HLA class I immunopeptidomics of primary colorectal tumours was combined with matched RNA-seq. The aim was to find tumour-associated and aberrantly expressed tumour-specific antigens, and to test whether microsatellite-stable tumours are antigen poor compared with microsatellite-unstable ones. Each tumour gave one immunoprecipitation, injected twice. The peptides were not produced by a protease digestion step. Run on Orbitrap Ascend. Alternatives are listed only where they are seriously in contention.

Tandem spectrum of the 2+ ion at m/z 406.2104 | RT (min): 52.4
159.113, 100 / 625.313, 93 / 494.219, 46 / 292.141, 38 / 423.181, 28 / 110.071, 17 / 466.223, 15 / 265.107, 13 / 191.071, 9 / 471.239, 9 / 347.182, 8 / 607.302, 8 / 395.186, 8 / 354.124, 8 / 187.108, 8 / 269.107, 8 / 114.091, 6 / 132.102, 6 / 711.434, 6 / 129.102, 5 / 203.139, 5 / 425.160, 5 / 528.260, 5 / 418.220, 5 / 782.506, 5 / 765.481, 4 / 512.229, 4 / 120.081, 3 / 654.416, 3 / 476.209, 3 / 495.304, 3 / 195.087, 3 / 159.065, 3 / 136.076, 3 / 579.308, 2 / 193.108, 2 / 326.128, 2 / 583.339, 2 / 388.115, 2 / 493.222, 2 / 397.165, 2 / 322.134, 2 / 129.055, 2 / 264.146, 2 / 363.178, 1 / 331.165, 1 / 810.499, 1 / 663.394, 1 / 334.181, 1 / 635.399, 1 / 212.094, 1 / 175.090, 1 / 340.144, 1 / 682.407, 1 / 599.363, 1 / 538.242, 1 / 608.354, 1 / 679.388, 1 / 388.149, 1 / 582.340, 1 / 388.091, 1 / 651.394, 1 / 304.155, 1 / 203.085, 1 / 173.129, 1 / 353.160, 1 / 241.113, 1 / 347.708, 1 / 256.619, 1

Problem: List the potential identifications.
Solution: SVPGHMAL
Conf.: high, 99%

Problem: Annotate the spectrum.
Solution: imm(H) at 110.071 | y(1)-H2O at 114.091 | y(1) at 132.102 | a(2) at 159.113 | internal MA-CO at 175.090 | b(2) at 187.108 | internal GH at 195.087 | internal MA at 203.085 | y(2) at 203.139 | internal HM-CO at 241.113 | internal HM at 269.107 | internal PGH at 292.141 | internal GHM at 326.128 | y(3) at 334.181 | internal HMA at 340.144 | internal GHMA at 397.165 | internal PGHM at 423.181 | y(4) at 471.239 | internal PGHMA at 494.219 | y(5) at 528.260 | y(6) at 625.313

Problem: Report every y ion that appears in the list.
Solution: y1, y2, y3, y4, y5 and y6.